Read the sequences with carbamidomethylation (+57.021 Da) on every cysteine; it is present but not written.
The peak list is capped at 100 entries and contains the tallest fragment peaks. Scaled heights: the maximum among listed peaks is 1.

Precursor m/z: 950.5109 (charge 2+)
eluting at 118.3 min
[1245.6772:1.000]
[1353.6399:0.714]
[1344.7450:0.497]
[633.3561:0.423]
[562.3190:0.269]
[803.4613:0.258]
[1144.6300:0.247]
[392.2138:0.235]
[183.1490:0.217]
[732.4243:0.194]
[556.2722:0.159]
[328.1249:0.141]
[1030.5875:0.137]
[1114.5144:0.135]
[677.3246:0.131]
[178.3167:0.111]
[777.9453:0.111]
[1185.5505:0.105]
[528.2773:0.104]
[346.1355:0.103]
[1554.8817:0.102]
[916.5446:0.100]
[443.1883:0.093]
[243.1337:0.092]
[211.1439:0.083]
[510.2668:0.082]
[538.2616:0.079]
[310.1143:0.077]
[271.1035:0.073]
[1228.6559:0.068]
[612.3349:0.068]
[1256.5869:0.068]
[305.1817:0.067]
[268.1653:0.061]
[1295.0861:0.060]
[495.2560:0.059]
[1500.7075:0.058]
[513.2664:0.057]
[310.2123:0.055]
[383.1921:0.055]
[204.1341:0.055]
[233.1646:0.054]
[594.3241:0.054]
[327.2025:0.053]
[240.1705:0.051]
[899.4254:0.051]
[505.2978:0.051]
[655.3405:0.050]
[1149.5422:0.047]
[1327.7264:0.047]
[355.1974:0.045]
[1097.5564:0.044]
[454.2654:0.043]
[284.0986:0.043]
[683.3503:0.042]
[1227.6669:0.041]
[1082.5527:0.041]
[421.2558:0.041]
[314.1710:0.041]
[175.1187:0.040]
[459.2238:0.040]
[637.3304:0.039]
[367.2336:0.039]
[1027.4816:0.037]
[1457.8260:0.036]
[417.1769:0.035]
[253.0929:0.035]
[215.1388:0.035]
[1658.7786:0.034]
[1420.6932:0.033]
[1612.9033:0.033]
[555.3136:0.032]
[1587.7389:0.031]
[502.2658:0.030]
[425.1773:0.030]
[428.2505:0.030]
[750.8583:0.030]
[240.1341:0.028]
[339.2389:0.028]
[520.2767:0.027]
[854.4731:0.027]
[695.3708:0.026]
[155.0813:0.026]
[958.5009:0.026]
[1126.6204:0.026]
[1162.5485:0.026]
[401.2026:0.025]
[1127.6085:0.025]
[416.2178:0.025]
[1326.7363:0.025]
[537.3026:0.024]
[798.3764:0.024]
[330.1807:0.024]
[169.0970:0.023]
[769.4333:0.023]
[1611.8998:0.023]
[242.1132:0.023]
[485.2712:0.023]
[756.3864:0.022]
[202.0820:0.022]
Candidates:
* [Carbamyl]-GTSGPIVTNNLAVAGLSTGK (80%)
Measured neutral mass: 1899.007 Da
Peak labels: 155.0813 -> internal-GP | 183.1490 -> internal-PI-CO | 202.0820 -> b2 | 204.1341 -> y2 | 211.1439 -> internal-PI | 242.1132 -> internal-SGP | 268.1653 -> internal-GPI | 271.1035 -> b3-H2O | 305.1817 -> y3 | 310.2123 -> internal-PIV | 328.1249 -> b4-H2O | 346.1355 -> b4 | 355.1974 -> internal-SGPI | 367.2336 -> internal-GPIV | 392.2138 -> y4 | 425.1773 -> b5-H2O | 428.2505 -> internal-IVTN | 443.1883 -> b5 | 505.2978 -> y5 | 528.2773 -> a6 | 538.2616 -> b6-H2O | 556.2722 -> b6 | 562.3190 -> y6 | 633.3561 -> y7 | 637.3304 -> b7-H2O | 655.3405 -> b7 | 732.4243 -> y8 | 756.3864 -> b8 | 769.4333 -> y16-NH3++ | 777.9453 -> y16++ | 803.4613 -> y9 | 916.5446 -> y10 | 1030.5875 -> y11 | 1097.5564 -> b11 | 1126.6204 -> y12-H2O | 1127.6085 -> y12-NH3 | 1144.6300 -> y12 | 1227.6669 -> y13-H2O | 1228.6559 -> y13-NH3 | 1245.6772 -> y13 | 1326.7363 -> y14-H2O | 1327.7264 -> y14-NH3 | 1344.7450 -> y14 | 1457.8260 -> y15 | 1554.8817 -> y16 | 1611.8998 -> y17 | 1612.9033 -> y17 13C

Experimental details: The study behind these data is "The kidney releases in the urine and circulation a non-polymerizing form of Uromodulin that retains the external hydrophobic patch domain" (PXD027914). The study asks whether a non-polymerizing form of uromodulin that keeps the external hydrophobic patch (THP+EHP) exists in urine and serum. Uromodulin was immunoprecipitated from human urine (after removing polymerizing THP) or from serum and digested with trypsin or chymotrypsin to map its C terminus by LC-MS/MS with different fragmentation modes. The sample: organism: Homo sapiens; method: Orbitrap Fusion Lumos, trypsin digest, EThcD. For digestion, trypsin was used. Spectra were acquired by HCD fragmentation.